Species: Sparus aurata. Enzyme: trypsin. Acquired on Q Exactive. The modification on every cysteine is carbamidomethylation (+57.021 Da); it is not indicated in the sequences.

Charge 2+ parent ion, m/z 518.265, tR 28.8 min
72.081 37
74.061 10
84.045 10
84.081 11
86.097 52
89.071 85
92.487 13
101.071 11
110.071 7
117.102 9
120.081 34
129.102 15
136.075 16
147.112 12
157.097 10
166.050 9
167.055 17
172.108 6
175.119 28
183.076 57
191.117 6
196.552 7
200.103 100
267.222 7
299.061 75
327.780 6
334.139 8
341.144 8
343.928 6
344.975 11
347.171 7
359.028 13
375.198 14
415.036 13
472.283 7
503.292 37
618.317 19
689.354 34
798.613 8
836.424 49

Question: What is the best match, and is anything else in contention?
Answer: AQFADTVQR
Posterior probability: 99%

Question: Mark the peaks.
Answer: 200.103 = b2+; 183.076 = b2-NH3+; 836.424 = y7+; 72.081 = V immonium; 503.292 = y4+; 120.081 = F immonium; 689.354 = y6+; 175.119 = y1+; 618.317 = y5+; 101.071 = Q immonium; 74.061 = T immonium; 84.045 = Q-NH3 immonium; 334.139 = internal FAD; 347.171 = b3+; 172.108 = a2+

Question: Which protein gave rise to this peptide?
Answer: E3 UFM1-protein ligase 1 (UFL1, A0A671U920), residues 18 to 26.